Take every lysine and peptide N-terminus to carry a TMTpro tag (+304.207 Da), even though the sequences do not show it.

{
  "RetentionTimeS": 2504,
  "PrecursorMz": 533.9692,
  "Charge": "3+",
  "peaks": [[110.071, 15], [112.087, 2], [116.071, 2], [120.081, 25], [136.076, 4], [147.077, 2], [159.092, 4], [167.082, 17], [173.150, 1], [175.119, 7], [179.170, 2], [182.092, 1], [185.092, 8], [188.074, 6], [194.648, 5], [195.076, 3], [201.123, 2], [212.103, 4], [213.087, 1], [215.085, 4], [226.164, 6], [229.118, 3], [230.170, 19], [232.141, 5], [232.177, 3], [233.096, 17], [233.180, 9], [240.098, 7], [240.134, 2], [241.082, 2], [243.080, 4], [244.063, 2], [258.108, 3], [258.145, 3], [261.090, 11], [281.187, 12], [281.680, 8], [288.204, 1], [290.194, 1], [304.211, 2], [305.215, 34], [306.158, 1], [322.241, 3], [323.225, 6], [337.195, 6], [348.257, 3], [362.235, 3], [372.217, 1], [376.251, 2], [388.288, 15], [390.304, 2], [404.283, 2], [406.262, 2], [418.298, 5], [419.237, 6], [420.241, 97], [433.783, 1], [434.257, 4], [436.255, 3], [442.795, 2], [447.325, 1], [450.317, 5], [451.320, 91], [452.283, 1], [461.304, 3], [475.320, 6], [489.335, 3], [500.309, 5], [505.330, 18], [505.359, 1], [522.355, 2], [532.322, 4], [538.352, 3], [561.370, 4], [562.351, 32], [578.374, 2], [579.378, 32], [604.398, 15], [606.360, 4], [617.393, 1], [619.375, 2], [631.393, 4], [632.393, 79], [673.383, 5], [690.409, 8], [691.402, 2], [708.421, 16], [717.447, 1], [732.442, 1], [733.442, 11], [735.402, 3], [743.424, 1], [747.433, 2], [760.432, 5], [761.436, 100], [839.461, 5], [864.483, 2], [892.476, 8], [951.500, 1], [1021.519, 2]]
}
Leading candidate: DLVEMEQK
Assignment confidence: very strong
Runners-up: none
Error: +1.4 ppm; Intensity explained: 67%; Bond coverage: 6 of 7; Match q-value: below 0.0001; Organism: Homo sapiens; Measured neutral mass: 1598.886 Da
Identified fragments: 201.123 (VE-CO internal); 226.164 (y1^2); 229.118 (VE internal); 233.096 (EM-CO internal); 240.098 (EQ-H2O internal); 243.080 (EM-H2O internal); 258.108 (EQ internal); 261.090 (EM internal); 281.680 (y2-NH3^2); 290.194 (y2^2); 305.215 (whole tag); 420.241 (b1); 451.320 (y1); 505.330 (a2); 561.370 (y2-H2O); 562.351 (y2-NH3); 579.378 (y2); 604.398 (a3); 632.393 (b3); 690.409 (y3-H2O); 708.421 (y3); 733.442 (a4); 743.424 (b4-H2O); 761.436 (b4); 839.461 (y4); 864.483 (a5); 892.476 (b5); 1021.519 (b6)

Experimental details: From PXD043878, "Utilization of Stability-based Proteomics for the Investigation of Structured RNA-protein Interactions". Species sampled: Homo sapiens. Digestion was done with trypsin. The peptide ions were fragmented by HCD; the mass spectrometer was Orbitrap Exploris 480.